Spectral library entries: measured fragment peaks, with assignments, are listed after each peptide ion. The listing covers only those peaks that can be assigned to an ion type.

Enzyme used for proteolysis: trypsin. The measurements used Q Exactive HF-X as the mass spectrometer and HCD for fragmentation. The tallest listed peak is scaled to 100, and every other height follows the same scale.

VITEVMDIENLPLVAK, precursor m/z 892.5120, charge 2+
129.1042	13	y1-H2O+
147.1148	19	y1+
185.1675	61	a2+
203.1056	9	internal TE-CO
211.1473	8	internal LP
213.1628	50	b2+
215.1419	9	internal IT
218.1531	45	y2+
231.1001	51	internal TE
296.2008	15	b3-H2O+
310.2157	8	internal PLV
314.2122	21	b3+
317.2236	18	y3+
330.1702	45	internal TEV
381.2555	8	internal PLVA
415.2617	8	a4+
425.2450	33	b4-H2O+
443.2571	48	b4+
514.3320	11	a5+
524.3173	12	b5-H2O+
527.3620	100	y5+
542.3293	21	b5+
640.4485	15	y6+
754.4935	23	y7+
788.3938	15	b7+
883.5367	49	y8+
996.6239	25	y9+
1111.6499	54	y10+
1242.6924	82	y11+
1341.7616	27	y12+
1470.8047	8	y13+
1571.8611	15	y14+
Match probability: 99%

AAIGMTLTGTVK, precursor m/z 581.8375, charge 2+
104.0546	23	imm(M)
115.0884	19	a2+
129.1041	23	y1-H2O+
143.0839	22	b2+
147.1151	13	y1+
313.1924	11	b4+
404.2590	13	y4+
505.3056	18	y5+
618.3913	17	y6+
719.4393	46	y7+
850.4841	24	y8+
889.4933	12	y9-H2O+
907.5034	100	y9+
1020.5917	15	y10+
Match probability: 99%